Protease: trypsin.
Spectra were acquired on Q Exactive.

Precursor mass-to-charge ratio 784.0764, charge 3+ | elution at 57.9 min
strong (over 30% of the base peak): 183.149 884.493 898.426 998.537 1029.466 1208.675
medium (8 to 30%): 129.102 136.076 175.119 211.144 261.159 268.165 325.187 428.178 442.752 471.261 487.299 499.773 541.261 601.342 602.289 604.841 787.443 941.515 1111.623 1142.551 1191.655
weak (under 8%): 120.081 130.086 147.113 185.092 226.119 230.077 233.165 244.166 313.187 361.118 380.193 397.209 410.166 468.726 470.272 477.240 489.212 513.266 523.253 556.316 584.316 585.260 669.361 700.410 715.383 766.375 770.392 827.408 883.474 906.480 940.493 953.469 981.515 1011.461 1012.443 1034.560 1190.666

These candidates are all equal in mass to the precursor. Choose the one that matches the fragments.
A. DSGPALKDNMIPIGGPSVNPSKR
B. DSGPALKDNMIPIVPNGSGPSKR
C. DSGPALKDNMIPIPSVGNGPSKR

A = DSGPALKDNMIPIGGPSVNPSKR.

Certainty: 0.99
Ion assignments:
- 1208.68: y12
- 998.54: y10
- 183.15: internal IP-CO
- 1029.47: b10
- 898.43: b9
- 884.49: y8
- 941.52: y9
- 604.84: y12^2
- 487.30: y4
- 1111.62: y11
- 601.34: y5
- 175.12: y1
- 499.77: y10^2
- 541.26: b6
- 211.14: internal IP
- 268.17: internal PIG
- 1142.55: b11
- 442.75: y8^2
- 471.26: y9^2
- 325.19: internal PIGG
- 428.18: b5
- 787.44: y7
- 1191.66: y12-NH3
- 981.52: y10-NH3
- 700.41: y6
- 361.12: internal DNM
- 669.36: b7
- 226.12: internal GPA
- 584.32: y5-NH3
- 556.32: y11^2
- 523.25: b6-H2O
- 470.27: y4-NH3
- 1011.46: b10-H2O
- 230.08: internal DN
- 513.27: a6
- 489.21: internal KDNM
- 1190.67: y12-H2O
- 766.38: b8-H2O
- 410.17: b5-H2O
- 185.09: internal PS
- 1012.44: b10-NH3
- 313.19: internal PSK